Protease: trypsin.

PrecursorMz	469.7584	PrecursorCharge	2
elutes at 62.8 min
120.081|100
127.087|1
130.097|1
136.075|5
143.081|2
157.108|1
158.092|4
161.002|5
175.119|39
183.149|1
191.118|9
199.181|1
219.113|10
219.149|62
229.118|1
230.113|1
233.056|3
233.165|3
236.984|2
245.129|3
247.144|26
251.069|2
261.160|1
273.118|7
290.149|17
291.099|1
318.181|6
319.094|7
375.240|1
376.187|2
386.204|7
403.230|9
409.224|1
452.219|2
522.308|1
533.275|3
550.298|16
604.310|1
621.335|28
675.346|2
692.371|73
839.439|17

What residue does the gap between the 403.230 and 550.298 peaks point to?
Gap of 147.068 observed, consistent with residue mass 147.068 for phenylalanine (F).

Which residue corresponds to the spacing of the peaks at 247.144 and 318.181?
The match is alanine (A): gap 71.037, residue mass 71.037.

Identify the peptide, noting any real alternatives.
VFAAFLDR (confident, 99%)

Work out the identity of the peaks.
175.119: y_1 | 290.149: y_2 | 403.230: y_3 | 550.298: y_4 | 621.335: y_5 | 692.371: y_6 | 839.439: y_7 | 247.144: b_2 | 318.181: b_3 | 157.108: y_1-H2O | 158.092: y_1-NH3 | 273.118: y_2-NH3 | 386.204: y_3-NH3 | 533.275: y_4-NH3 | 604.310: y_5-NH3 | 675.346: y_6-NH3 | 219.149: a_2 | 143.081: int AA | 191.118: int FA-CO | 219.113: int FA | 229.118: int LD | 233.165: int FL-CO | 261.160: int FL | 376.187: int FLD | 120.081: immonium F